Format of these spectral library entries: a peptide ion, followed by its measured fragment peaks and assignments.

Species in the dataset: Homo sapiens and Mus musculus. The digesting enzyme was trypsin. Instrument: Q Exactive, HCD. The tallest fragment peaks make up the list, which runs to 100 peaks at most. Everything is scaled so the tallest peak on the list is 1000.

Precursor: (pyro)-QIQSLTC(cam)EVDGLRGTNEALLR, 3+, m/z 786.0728
171.076, 13; 173.128, 16; 175.119, 53 <y1>; 181.060, 15; 188.103, 16 <QS-CO internal>; 197.129, 117 <a2>
198.087, 103 <QS-H2O internal>; 199.071, 22; 215.139, 11 <LT internal>; 216.097, 20 <QS internal>; 225.123, 77 <b2>; 242.150, 25 <IQ internal>
262.086, 14 <TC(cam) internal>; 302.170, 19 <SLT internal>; 325.187, 24 <a3>; 353.182, 258 <b3>; 391.128, 11 <TC(cam)E internal>; 395.193, 25
405.177, 11; 412.219, 33 <a4>; 413.207, 14; 422.203, 431 <b4-H2O>; 440.214, 141 <b4>; 472.324, 36 <y4>
507.293, 25; 515.295, 39 <y9++>; 535.288, 80 <b5-H2O>; 553.297, 22 <b5>; 600.347, 373 <y11++>; 633.663, 11
636.335, 23 <b6-H2O>; 654.346, 56 <b6>; 657.860, 97 <y12++>; 662.675, 14; 663.008, 20; 699.356, 18
699.690, 31; 705.362, 49; 707.395, 108 <y13++>; 762.912, 15 <y14-H2O++>; 771.916, 126 <y14++>; 842.923, 15 <y15-H2O++>
843.420, 32 <y15-NH3++>; 851.931, 343 <y15++>; 857.453, 12; 873.479, 44 <y8>; 880.445, 26; 893.450, 43 <y16-H2O++>
893.947, 52 <y16-NH3++>; 902.456, 1000 <y16++>; 949.991, 34 <y17-H2O++>; 958.997, 183 <y17++>; 993.508, 64 <y18-H2O++>; 994.009, 86 <y18-NH3++>
1002.514, 350 <y18++>; 1049.026, 11; 1058.036, 18 <y19-NH3++>; 1297.694, 15 <y12-NH3>; 1332.588, 12; 1629.800, 12
How sure: 99%

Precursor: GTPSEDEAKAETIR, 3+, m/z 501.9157
104.053, 37; 105.066, 174; 110.072, 290; 111.056, 33; 113.071, 108; 115.087, 192
120.081, 243; 125.071, 35; 129.102, 1000; 130.086, 127; 131.081, 190 <a2>; 133.043, 75
136.076, 284; 136.086, 36; 143.082, 122; 143.118, 43; 147.113, 131; 155.082, 34
157.097, 88; 157.133, 45; 159.077, 168 <b2>; 159.092, 75; 167.081, 45; 171.077, 33
173.129, 94; 175.119, 368 <y1>; 181.062, 111; 183.113, 44; 185.092, 106; 187.145, 465
197.128, 35; 199.072, 79; 199.108, 90; 200.104, 35; 201.124, 43; 212.102, 45
215.138, 136; 216.097, 164; 226.118, 122; 245.077, 41; 272.172, 389; 275.123, 38
280.140, 42; 359.216, 42 <y6++>; 386.203, 104; 389.251, 40 <y3>; 394.736, 80 <y7++>; 429.163, 83
442.750, 41; 443.246, 85; 448.236, 155; 449.224, 383 <y12+++>; 450.233, 37; 451.756, 791
458.229, 43; 460.761, 107; 462.223, 36; 470.251, 130; 477.231, 95; 516.771, 35 <y9++>
518.293, 89 <y4>; 526.267, 162; 553.316, 37; 558.203, 34; 558.792, 34; 572.288, 82 <y10-H2O++>
579.274, 92; 581.292, 97 <y10++>; 585.791, 74; 586.288, 128; 589.335, 230 <y5>; 590.323, 103
598.789, 33; 615.812, 237; 618.292, 33; 624.807, 418 <y11++>; 630.324, 94; 631.340, 177
640.342, 144; 641.337, 87; 658.352, 84; 661.357, 188; 664.325, 37 <y12-H2O++>; 673.332, 338 <y12++>
676.328, 42; 689.345, 88; 709.368, 44; 717.422, 94 <y6>; 718.992, 35; 726.340, 156
727.374, 488; 771.395, 41; 772.389, 165; 788.465, 72 <y7>; 789.409, 171; 816.420, 45
826.444, 96; 855.380, 111; 942.442, 72; 960.443, 74
How sure: 99%

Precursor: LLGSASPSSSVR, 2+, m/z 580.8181
84.045, 80; 84.081, 134; 86.097, 1000 <imm(L/I)>; 101.071, 25; 102.055, 79; 110.072, 23
120.081, 34; 129.066, 11; 129.102, 184; 130.087, 34; 136.076, 11; 143.118, 61 <LG-CO internal>
145.061, 27 <GS internal>; 145.098, 11; 147.113, 47; 159.077, 26 <SA internal>; 171.113, 49 <LG internal>; 172.072, 11
173.129, 12; 175.119, 88 <y1>; 185.092, 14 <SP internal>; 186.124, 14; 198.087, 47 <GSA-H2O internal>; 199.180, 838 <a2>
201.123, 31; 216.098, 12 <GSA internal>; 227.175, 295 <b2>; 230.149, 30; 240.134, 49 <LGS-H2O internal>; 258.145, 46 <LGS internal>
284.196, 63 <b3>; 285.119, 30; 301.187, 14; 303.130, 26 <GSAS internal>; 311.172, 34; 316.671, 55 <y6++>
326.207, 11; 329.182, 43 <LGSA internal>; 337.166, 29; 353.218, 10 <b4-H2O>; 360.187, 12 <y7++>; 379.713, 12
396.262, 13; 398.203, 38; 404.254, 11; 414.272, 25 <a5>; 416.213, 13; 430.218, 33 <y9-H2O++>
442.271, 11 <b5>; 458.726, 31 <y10-H2O++>; 511.286, 11 <b6-H2O>; 515.269, 45 <y11-H2O++>; 529.267, 15; 529.769, 28
535.282, 31 <y5>; 576.291, 32; 606.810, 10; 615.308, 14 <y6-NH3>; 632.336, 431 <y6>; 647.327, 36
673.325, 26; 688.398, 15; 718.366, 44; 719.369, 320 <y7>; 772.395, 25 <y8-H2O>; 790.403, 192 <y8>
859.423, 15 <y9-H2O>; 877.436, 111 <y9>; 916.448, 82 <y10-H2O>; 934.459, 975 <y10>; 935.276, 13; 1047.544, 59 <y11>
1048.532, 29
How sure: 99%